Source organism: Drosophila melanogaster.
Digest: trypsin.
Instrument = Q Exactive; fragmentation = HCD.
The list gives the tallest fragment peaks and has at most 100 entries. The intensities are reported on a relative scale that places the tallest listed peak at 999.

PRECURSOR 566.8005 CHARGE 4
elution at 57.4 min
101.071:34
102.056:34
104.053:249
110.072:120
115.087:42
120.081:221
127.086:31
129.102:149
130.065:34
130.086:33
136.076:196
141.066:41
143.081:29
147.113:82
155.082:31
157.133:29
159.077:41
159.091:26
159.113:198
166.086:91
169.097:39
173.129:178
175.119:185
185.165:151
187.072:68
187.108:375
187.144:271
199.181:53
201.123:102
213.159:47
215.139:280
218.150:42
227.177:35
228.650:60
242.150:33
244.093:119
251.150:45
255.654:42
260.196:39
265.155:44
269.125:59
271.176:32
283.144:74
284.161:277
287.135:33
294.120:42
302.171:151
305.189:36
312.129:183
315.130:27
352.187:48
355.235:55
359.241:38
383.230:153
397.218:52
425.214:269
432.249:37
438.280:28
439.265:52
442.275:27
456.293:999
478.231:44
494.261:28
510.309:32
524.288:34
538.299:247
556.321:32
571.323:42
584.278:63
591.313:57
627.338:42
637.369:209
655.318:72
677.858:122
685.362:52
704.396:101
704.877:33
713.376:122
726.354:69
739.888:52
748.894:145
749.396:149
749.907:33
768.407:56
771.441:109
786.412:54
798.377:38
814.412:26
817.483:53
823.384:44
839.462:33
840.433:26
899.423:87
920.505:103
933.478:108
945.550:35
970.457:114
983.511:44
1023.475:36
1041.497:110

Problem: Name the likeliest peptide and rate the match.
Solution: SSHLIVMAATNRPN[Deamidated]SIDPALR
Match probability: 0.85
Competing matches: SSHLIVMAATN[Deamidated]RPNSIDPALR [0.10]
These differ only in where the modification sits.

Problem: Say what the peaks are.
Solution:
M immonium: 104.053
H immonium: 110.072
y(1): 175.119
y(4)++: 228.650
internal ATN-H2O: 269.125
y(2)-NH3: 271.176
internal ATN: 287.135
b(3)-H2O: 294.120
b(3): 312.129
y(3): 359.241
a(4): 397.218
b(4): 425.214
y(4)-H2O: 438.280
y(4)-NH3: 439.265
y(4): 456.293
b(5): 538.299
y(5): 571.323
y(11)++: 627.338
b(6): 637.369
y(12)++: 677.858
y(13)++: 713.376
y(14)-H2O++: 739.888
y(14)++: 748.894
y(14)++ M+1: 749.396
b(7): 768.407
y(7): 771.441
y(15)++: 814.412
y(9): 983.511